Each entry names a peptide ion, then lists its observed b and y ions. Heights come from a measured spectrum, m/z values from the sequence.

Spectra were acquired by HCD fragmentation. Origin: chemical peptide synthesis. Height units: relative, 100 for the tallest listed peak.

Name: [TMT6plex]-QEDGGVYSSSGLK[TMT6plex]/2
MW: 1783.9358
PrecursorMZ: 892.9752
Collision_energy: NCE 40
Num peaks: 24
358.23 63 b1
376.28 79 y1
487.27 38 b2
489.36 16 y2
546.38 31 y3
602.30 100 b3
633.41 25 y4
659.32 20 b4
716.34 71 b5
720.45 24 y5
807.48 26 y6
815.41 45 b6
970.54 22 y7
978.47 22 b7
1065.51 10 b8
1069.61 4 y8
1126.63 4 y9
1152.54 6 b9
1183.65 14 y10
1239.57 3 b10
1296.59 6 b11
1298.68 5 y11
1409.67 4 b12
1427.72 5 y12

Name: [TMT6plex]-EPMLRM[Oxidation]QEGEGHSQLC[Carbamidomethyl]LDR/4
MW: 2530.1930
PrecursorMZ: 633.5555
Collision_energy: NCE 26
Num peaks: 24
175.12 74 y1
290.15 9 y2
359.21 38 b1
403.23 14 y3
428.75 10 b5^2
456.27 6 b2
514.75 9 y8^2
543.26 11 y9^2
547.60 10 b12^3
563.26 59 y4
576.61 11 b13^3
587.31 19 b3
619.29 11 b14^3
630.82 5 b8^2
656.99 4 b15^3
659.33 12 b9^2
676.34 68 y5
700.39 10 b4
723.85 25 b10^2
752.36 57 b11^2
804.40 49 y6
820.89 7 b12^2
891.44 100 y7
1271.58 4 y11

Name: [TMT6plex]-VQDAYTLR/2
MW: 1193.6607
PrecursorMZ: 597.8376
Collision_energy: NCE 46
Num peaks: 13
175.12 81 y1
288.20 9 y2
329.24 26 b1
389.25 6 y3
457.30 14 b2
552.31 5 y4
572.32 100 b3
623.35 45 y5
643.36 51 b4
738.38 4 y6
806.42 16 b5
866.44 6 y7
907.47 3 b6

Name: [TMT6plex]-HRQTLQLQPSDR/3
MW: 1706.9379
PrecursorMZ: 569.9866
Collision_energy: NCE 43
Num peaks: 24
175.12 100 y1
237.62 5 y4^2
262.17 12 b2^2
290.15 6 y2
367.23 10 b1
376.72 11 b4^2
377.18 8 y3
433.26 18 b5^2
474.23 69 y4
497.29 80 b6^2
523.33 3 b2
553.84 24 b7^2
602.29 14 y5
617.86 26 b8^2
671.37 4 y11^2
715.37 23 y6
767.42 11 b11^2
843.43 13 y7
865.52 6 b5
956.52 5 y8
993.58 7 b6
1057.56 4 y9
1106.66 3 b7
1185.62 4 y10

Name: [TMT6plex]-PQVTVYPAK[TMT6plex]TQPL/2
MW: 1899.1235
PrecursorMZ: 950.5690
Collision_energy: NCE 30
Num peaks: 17
229.15 10 y2
455.28 26 b2
554.35 29 b3
655.40 24 b4
721.94 29 b9^2
754.47 29 b5
772.47 29 b10^2
815.52 7 y5
836.50 100 b11^2
885.02 2 b12^2
917.53 36 b6
983.61 31 y7
1146.67 14 y8
1245.74 5 y9
1346.79 10 y10
1445.86 2 y11
1671.98 2 b11

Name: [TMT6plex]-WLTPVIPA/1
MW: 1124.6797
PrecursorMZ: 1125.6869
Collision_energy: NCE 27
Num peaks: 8
187.11 2 y2
300.19 1 y3
416.25 8 b1
496.31 4 y5
529.33 17 b2
630.38 64 b3
826.50 35 b5
939.59 100 b6

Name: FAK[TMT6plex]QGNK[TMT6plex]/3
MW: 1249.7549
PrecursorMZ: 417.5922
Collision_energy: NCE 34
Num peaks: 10
219.11 28 b2
288.69 15 b3^2
338.20 6 y4^2
376.28 46 y1
490.32 37 y2
516.83 100 y5^2
547.34 82 y3
552.35 23 y6^2
576.37 34 b3
675.40 13 y4

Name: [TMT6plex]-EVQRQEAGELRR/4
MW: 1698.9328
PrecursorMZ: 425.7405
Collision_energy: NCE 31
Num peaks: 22
175.12 21 y1
222.66 100 y3^2
315.69 3 y5^2
331.22 5 y2
351.21 20 y6^2
359.21 17 b1
371.72 10 b4^2
414.89 1 y10^3
415.73 13 y7^2
435.75 9 b5^2
444.30 1 y3
447.92 11 y11^3
458.28 16 b2
479.76 16 y8^2
500.27 27 b6^2
509.28 13 b11^3
535.79 6 b7^2
564.30 21 b8^2
586.34 6 b3
628.83 60 b9^2
671.37 2 y11^2
685.37 3 b10^2

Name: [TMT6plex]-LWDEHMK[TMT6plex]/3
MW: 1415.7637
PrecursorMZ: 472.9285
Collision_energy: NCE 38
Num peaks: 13
322.69 28 y3^2
343.25 26 b1
376.28 70 y1
387.21 4 y4^2
444.73 1 y5^2
455.73 8 b5^2
507.32 100 y2
529.33 9 b2
537.77 3 y6^2
644.38 77 y3
773.40 37 b4
888.44 1 y5
910.46 2 b5